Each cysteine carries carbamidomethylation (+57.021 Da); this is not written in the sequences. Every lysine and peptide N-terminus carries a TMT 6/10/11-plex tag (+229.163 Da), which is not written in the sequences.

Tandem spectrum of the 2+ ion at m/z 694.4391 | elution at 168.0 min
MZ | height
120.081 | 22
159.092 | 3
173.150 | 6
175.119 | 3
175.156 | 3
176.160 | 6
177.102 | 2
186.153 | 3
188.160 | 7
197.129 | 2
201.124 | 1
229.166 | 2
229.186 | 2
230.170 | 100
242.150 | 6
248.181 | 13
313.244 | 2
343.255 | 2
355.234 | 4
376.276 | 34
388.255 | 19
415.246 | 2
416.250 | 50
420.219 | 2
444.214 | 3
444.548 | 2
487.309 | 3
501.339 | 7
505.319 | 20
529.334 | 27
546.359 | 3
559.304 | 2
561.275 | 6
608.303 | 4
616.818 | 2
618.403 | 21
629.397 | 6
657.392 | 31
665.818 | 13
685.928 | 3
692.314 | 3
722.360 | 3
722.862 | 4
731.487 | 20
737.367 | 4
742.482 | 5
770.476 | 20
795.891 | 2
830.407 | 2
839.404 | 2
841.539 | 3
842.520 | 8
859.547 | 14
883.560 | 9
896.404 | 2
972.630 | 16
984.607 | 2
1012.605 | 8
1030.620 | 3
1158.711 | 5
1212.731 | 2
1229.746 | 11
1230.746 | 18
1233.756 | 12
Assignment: WIQLLEK - high
Calculated monoisotopic mass: 1386.8641 Da
Error: -0.3 ppm
Matched intensity: 70%
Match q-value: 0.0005
Taxon: Homo sapiens
Stretches of unproven order: none
Annotation: 230.17 tag ion; 416.25 b1; 376.28 y1; 657.39 b3; 529.33 b2; 618.40 y3; 505.32 y2; 770.48 b4; 731.49 y4; 388.26 a1; 972.63 y6; 859.55 y5; 883.56 b5; 842.52 y5-NH3; 1012.61 b6; 501.34 a2; 242.15 internal-IQ; 629.40 a3; 742.48 a4; 355.23 internal-IQL; 841.54 y5-H2O; 159.09 Imm-W; 487.31 y2-H2O; 685.93 parent-NH3++; 984.61 a6

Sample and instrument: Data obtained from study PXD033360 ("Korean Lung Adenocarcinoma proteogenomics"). The analysed material came from Homo sapiens. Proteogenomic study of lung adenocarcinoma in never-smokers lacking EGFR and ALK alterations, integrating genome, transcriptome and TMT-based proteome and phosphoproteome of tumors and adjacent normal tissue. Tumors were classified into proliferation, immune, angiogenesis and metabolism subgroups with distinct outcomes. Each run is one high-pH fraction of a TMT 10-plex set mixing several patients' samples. Sample conditions: material: lung tissue; clinical group: never-smoker lung adenocarcinoma without EGFR or ALK alteration; extract: tryptic peptides, high-pH reversed-phase fraction, global proteome; fraction: 2. Protein digestion was performed with trypsin. The spectra come from Q Exactive, and fragmentation was by HCD.